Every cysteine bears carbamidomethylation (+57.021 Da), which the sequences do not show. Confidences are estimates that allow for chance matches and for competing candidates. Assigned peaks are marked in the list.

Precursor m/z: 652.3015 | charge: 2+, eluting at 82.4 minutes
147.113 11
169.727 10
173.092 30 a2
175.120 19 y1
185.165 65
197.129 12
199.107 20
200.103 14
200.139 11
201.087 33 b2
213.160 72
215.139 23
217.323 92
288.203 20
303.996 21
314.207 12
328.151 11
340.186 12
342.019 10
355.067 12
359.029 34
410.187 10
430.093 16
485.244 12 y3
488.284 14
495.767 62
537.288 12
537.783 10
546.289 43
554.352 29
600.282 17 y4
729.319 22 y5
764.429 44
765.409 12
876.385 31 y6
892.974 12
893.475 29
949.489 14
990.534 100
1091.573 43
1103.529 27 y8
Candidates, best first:
1. AELNFEDFYR	99%
Modified residues: none
Chemical formula: C60H82N14O19
Monoisotopic mass: 1302.5881 Da
Bond coverage: 6 of 9
From protein: Mitochondrial calcium uptake family member 3 (MICU3, F1MHU1)
Location: 356-365
Species: Bos taurus
Likely also present: VLTPELYAELR [z=2] - b2 213.160, y2 288.203, b3 314.207, y4 488.284, y6 764.429, y7 893.475, y9 1091.573

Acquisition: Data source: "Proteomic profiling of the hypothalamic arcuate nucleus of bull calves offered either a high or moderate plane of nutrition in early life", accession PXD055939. Source species: Bos taurus. Sample details: material: hypothalamic arcuate nucleus. Proteins were subjected to digestion with trypsin. The peptide ions were fragmented by HCD; the mass spectrometer was Q Exactive HF.